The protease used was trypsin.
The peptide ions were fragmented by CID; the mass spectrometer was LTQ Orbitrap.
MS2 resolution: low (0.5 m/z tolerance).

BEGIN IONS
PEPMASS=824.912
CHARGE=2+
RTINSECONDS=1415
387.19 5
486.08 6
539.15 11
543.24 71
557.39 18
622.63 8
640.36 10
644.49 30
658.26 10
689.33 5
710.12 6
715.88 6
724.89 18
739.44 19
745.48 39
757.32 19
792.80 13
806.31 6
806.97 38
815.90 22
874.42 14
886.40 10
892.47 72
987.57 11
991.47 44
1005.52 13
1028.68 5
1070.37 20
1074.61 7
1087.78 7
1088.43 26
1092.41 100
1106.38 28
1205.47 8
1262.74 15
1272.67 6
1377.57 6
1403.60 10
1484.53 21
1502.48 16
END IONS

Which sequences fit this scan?
AEADGLTVM[Oxidation]TTPEAVK
Assignment confidence: confident

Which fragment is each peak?
543.24  y5
644.49  y6
745.48  y7
892.47  y8
991.47  y9
1092.41  y10
1205.47  y11
1262.74  y12
1377.57  y13
689.33  y13²⁺
724.89  y14²⁺
387.19  b4
557.39  b6
658.26  b7
757.32  b8
1005.52  b10
1106.38  b11
1403.60  b14
1502.48  b15
874.42  y8-H2O
1074.61  y10-H2O
715.88  y14-H2O²⁺
539.15  b6-H2O
640.36  b7-H2O
739.44  b8-H2O
886.40  b9-H2O
987.57  b10-H2O
1088.43  b11-H2O
1484.53  b15-H2O
815.90  prec-H2O²⁺

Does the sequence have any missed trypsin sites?
Missed sites: 0.

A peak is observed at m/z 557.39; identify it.
m/z 557.39 is identified as b6, representing the first 6 residues (AEADGL), charge 1+.

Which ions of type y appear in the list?
y5, y6, y7, y8, y9, y10, y11, y12, y13 and y14.

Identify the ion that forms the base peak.
That peak, m/z 1092.41, is y10: the last 10 residues (TVMTTPEAVK), charge 1+.